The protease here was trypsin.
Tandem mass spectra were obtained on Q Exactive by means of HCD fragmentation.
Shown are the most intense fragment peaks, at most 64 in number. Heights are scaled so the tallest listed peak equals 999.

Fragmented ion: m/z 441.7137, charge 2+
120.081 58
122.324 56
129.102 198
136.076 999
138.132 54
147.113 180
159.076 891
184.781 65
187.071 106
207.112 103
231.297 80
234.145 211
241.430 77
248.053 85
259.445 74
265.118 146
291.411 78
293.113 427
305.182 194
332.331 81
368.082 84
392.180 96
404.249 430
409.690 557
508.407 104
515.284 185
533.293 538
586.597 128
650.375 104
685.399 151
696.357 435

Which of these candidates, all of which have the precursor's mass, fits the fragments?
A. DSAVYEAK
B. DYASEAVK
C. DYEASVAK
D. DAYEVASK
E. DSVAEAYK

D = DAYEVASK.

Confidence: almost certain
Assigned peaks: 129.102 y1-H2O; 136.076 imm(Y); 147.113 y1; 159.076 a2; 187.071 b2; 234.145 y2; 265.118 internal-YE-CO; 293.113 internal-YE; 305.182 y3; 392.180 internal-YEV; 404.249 y4; 515.284 y5-H2O; 533.293 y5; 696.357 y6